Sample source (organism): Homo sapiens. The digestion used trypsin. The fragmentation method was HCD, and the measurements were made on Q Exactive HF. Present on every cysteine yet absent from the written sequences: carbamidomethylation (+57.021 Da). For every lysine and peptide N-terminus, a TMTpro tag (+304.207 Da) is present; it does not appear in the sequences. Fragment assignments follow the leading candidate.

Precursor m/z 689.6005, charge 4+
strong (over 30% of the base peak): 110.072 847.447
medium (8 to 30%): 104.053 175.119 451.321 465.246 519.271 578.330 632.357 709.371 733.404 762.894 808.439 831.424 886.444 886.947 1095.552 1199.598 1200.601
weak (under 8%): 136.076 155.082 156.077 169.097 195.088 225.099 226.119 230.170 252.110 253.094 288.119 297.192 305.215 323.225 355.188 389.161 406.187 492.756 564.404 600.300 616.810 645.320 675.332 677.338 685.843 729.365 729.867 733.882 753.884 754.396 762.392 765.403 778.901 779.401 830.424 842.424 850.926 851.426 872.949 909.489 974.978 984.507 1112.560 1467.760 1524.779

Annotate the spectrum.
175.119: y1
406.187: y3
519.271: y4
632.357: y5
733.404: y6
847.447: y7
984.507: y8
492.756: y8++
1112.560: y10
1199.598: y11
600.300: y11++
733.882: y14++
762.392: y15++
465.246: b1
578.330: b2
709.371: b3
808.439: b4
909.489: b5
1095.552: b7
616.810: b8++
645.320: b9++
729.365: b11++
778.901: b12++
850.926: b14++
886.444: b15++
389.161: y3-NH3
830.424: y7-NH3
753.884: y15-NH3++
155.082: GP internal
169.097: PA internal
195.088: HG internal
225.099: DH-CO internal
226.119: GPA internal
252.110: HN internal
253.094: DH internal
288.119: TAD internal
104.053: imm. M
110.072: imm. H
305.215: cleaved tag
729.867: b11++ M+1
762.894: y15++ M+1
779.401: b12++ M+1
851.426: b14++ M+1
886.947: b15++ M+1
1200.601: y11 M+1

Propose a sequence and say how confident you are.
1. CLMVTADHGPAVSGAHNTIICAR (near certain, 99%)

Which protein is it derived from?
ATP-citrate synthase (ACLY, P53396), residues 893 to 915.

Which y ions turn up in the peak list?
y1, y3, y4, y5, y6, y7, y8, y10, y11, y14 and y15.